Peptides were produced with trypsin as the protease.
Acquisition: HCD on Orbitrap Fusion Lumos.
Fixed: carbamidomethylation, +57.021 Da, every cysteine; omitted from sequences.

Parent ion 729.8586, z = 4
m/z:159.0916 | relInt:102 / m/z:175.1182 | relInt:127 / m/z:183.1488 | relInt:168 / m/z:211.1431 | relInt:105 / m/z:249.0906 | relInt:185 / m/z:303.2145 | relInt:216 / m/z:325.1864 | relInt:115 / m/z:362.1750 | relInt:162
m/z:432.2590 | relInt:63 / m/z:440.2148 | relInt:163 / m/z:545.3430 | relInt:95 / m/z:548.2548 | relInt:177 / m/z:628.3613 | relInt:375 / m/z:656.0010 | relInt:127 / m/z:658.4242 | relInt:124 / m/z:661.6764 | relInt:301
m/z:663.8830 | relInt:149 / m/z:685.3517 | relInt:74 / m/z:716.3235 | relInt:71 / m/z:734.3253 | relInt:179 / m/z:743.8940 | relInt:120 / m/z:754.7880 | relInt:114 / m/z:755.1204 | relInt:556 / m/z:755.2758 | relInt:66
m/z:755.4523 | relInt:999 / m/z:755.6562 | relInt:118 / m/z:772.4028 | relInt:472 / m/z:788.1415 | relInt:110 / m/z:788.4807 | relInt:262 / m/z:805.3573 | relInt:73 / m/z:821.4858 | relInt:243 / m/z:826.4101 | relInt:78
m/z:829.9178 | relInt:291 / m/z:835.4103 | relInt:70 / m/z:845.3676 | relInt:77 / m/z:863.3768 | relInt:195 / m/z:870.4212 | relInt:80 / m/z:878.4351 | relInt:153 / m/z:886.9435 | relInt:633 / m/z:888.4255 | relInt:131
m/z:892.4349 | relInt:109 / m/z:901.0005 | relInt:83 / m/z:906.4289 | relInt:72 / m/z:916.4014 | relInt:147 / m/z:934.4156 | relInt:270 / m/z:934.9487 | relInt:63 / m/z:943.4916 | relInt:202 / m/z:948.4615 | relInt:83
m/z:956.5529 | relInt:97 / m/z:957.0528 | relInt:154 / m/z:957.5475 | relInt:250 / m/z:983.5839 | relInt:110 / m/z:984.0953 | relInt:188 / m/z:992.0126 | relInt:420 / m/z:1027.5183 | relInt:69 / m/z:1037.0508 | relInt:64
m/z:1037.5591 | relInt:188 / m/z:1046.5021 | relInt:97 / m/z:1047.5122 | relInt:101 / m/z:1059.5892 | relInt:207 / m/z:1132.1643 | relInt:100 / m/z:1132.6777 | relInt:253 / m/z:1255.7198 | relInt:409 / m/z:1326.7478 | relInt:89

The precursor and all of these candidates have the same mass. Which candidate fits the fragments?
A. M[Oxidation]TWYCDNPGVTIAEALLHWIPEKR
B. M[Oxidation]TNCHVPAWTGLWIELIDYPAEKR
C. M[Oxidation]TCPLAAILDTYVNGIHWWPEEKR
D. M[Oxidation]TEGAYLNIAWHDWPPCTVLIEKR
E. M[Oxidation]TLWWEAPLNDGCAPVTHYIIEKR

Option E. The b and y ion matches total 4 for A, 5 for B, 4 for C, 6 for D and 26 for E.

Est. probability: 99%
Fragment matches:
- 886.9435: y15^2+
- 772.4028: y13^2+
- 992.0126: y17^2+
- 1255.7198: y10
- 628.3613: y10^2+
- 661.6764: y17^3+
- 829.9178: y14^2+
- 934.4156: b7
- 821.4858: y6
- 303.2145: y2
- 1059.5892: y8
- 943.4916: y16^2+
- 863.3768: b6
- 249.0906: b2
- 734.3253: b5
- 548.2548: b4
- 183.1488: internal-PL-CO
- 440.2148: internal-PLND
- 362.1750: b3
- 878.4351: y15-NH3^2+
- 663.8830: y11^2+
- 916.4014: b7-H2O
- 175.1182: y1
- 658.4242: y5
- 743.8940: y12^2+
- 325.1864: internal-PLN
- 211.1431: internal-PL
- 159.0916: immonium W
- 545.3430: y4
- 1326.7478: y11
- 870.4212: b7-CH4SO
- 845.3676: b6-H2O
- 685.3517: y18^3+
- 716.3235: b5-H2O
- 1027.5183: y18^2+
- 432.2590: y3